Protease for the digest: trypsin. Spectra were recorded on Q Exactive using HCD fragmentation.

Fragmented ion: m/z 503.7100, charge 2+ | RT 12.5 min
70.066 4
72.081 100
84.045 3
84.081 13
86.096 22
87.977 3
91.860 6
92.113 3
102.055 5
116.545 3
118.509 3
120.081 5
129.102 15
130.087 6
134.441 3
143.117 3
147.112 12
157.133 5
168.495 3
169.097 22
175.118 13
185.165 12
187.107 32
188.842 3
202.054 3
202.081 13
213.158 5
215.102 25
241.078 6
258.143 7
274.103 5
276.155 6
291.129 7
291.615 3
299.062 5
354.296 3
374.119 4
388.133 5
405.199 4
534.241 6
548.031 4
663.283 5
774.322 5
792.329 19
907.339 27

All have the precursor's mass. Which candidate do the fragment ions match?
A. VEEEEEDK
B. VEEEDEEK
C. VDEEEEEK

C

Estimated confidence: 90%
Labelled peaks:
ion	m/z
V immonium	72.08
E-H2O immonium	84.05
K-NH3 immonium	84.08
E immonium	102.06
y1-H2O	129.10
y1-NH3	130.09
y1	147.11
a2	187.11
b2	215.10
y2-H2O	258.14
y2	276.16
internal DEE	374.12
internal EEE	388.13
y3	405.20
y4	534.24
y5	663.28
y6-H2O	774.32
y6	792.33